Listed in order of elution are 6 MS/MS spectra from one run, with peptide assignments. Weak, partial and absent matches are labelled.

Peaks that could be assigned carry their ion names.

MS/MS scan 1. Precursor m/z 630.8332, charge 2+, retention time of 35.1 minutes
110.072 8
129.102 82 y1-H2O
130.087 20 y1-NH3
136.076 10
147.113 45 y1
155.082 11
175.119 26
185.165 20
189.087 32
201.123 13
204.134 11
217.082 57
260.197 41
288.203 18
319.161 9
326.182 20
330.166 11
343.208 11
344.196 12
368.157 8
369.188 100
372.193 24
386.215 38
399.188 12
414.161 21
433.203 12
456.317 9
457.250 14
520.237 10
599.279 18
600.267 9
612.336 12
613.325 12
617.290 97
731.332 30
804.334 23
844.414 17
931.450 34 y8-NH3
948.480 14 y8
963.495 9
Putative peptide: QAIIQAC(+57.02)VETK (confidence 0.40)

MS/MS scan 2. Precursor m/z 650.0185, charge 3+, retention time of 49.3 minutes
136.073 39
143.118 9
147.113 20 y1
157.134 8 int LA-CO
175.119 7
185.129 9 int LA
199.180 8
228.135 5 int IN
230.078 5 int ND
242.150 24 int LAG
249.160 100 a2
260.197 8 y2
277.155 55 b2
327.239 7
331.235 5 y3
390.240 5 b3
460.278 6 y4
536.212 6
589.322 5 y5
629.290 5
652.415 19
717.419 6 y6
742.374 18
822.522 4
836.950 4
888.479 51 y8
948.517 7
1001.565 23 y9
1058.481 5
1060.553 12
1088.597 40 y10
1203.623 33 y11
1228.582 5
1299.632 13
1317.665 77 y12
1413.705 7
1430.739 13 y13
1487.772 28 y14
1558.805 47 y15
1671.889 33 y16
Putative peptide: IYLAGINDSLGNKEEAIK (confidence 0.99)
Matched intensity: 77%
Termini: one end was not made by the enzyme

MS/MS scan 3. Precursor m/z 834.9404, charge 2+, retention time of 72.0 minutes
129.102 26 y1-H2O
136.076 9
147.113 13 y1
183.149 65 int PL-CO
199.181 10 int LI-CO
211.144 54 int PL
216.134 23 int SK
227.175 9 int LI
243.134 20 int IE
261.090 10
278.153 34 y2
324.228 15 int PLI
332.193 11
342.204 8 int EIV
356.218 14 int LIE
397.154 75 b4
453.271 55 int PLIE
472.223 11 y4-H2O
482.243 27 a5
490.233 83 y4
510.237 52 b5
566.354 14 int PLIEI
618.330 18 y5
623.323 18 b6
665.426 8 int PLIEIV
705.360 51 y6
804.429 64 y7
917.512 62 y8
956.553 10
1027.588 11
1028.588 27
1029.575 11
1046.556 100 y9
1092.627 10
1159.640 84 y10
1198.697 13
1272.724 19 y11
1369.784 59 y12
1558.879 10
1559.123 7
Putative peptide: C(+39.99)GVPLIEIVSKPDMK (confidence 0.70)

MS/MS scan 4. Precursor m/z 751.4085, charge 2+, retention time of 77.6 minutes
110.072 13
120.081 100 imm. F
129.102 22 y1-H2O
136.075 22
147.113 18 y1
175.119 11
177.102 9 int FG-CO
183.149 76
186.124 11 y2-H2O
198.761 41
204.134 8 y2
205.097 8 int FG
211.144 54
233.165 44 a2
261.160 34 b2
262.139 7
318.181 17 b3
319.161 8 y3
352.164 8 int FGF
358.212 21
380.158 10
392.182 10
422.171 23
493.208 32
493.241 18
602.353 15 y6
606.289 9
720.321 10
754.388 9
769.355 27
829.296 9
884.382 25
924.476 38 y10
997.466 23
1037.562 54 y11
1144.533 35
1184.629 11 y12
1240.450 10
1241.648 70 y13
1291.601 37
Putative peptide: LFGFLN(-17.03)GPAGLIDGK (confidence 0.70)

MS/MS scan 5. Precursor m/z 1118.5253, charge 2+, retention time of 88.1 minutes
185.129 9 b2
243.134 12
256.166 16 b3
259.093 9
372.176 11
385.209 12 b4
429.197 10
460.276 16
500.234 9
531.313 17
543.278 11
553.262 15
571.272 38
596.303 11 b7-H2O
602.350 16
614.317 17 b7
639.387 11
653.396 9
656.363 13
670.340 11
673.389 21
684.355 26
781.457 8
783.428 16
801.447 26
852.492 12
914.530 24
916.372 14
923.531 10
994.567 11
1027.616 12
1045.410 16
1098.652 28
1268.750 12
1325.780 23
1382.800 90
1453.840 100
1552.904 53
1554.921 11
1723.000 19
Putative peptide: ALAEGATPEDTAC(+57.02)IEELLTTM (confidence 0.60)

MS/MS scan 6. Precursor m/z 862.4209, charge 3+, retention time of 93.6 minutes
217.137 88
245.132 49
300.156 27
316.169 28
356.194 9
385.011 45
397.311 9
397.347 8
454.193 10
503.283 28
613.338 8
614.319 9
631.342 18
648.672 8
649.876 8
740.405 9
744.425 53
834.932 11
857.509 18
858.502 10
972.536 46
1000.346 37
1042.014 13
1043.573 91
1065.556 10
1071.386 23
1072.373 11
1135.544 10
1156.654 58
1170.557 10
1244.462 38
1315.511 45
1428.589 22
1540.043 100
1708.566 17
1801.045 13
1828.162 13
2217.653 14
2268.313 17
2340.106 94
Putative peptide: unidentified

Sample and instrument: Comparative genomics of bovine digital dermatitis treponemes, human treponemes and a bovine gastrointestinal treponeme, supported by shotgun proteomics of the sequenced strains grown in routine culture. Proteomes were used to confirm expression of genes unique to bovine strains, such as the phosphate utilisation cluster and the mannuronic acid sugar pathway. Sample details: organism: Treponema phagedenis; material: cell pellet. Enzymatic digestion was performed using trypsin. Note that the instrument was Q Exactive.